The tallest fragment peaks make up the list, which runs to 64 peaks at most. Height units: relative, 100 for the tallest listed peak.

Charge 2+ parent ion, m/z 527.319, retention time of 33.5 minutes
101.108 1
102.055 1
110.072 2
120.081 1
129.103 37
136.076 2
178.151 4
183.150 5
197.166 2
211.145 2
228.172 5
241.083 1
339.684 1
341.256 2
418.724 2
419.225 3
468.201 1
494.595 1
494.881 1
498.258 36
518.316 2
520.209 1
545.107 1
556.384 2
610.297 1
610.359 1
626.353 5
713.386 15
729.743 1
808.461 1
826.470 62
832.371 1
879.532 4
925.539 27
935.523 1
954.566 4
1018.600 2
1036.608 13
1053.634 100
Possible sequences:
#1 KVLSKPPEGV | confident
Chemical formula: C48H84N12O14
Backbone bonds with an ion: 6 of 9
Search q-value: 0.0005
Source protein: A-kinase anchor protein 12 (AKAP12, Q02952)
Protein positions: 487-496
Organism: Homo sapiens
Ions assigned: 498.258 = y5 | 626.353 = y6 | 713.386 = y7 | 826.470 = y8 | 925.539 = y9 | 228.172 = b2 | 341.256 = b3 | 556.384 = b5 | 879.532 = b8 | 808.461 = y8-H2O | 211.145 = b2-NH3 | 101.108 = a1 | 518.316 = parent-H2O++ | 1053.634 = parent | 102.055 = imm E

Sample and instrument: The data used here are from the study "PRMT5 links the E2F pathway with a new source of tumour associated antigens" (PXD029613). Sample: Homo sapiens. Sample conditions: strain: HCT116; material: colon cancer cells. No protease was used to prepare these peptides. Mass spectrometer: Orbitrap Fusion Lumos.